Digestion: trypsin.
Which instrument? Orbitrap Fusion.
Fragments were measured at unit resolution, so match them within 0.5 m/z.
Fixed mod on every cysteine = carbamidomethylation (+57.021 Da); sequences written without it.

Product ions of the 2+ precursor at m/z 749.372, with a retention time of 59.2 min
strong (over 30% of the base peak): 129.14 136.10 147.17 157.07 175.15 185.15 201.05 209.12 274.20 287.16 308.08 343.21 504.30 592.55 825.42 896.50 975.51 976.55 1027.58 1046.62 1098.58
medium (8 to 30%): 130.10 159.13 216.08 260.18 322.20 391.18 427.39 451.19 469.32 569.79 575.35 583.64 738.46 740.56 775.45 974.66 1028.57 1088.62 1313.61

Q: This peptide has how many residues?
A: It contains 15 residues.

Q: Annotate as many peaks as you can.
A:
* 175.15 = y1 +R
* 391.18 = y3 +SE
* 504.30 = y4 +L
* 575.35 = y5 +A
* 738.46 = y6 +Y
* 825.42 = y7 +S
* 896.50 = y8 +A
* 1027.58 = y9 +M
* 1098.58 = y10 +A
* 1313.61 = y13 +SGA
* 185.15 = b2 +LA
* 287.16 = y2-NH3
* 157.07 = a2 or y1-H2O
* 740.56 = prec-H2O²⁺
* 136.10 = imm. Y
* 1028.57 = y9 13C

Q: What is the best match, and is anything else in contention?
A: LASGAAMASYALSER
Probability: 0.99

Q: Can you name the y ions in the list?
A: y1, y3, y4, y5, y6, y7, y8, y9, y10 and y13.

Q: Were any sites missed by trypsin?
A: No.

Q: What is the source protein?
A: Probable acyl-CoA dehydrogenase fadE25 (MSMEG_1821, A0QTF4), residues 123 to 137.

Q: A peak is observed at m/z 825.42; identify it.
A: The ion y7 accounts for m/z 825.42: the last 7 residues (SYALSER), charge 1+.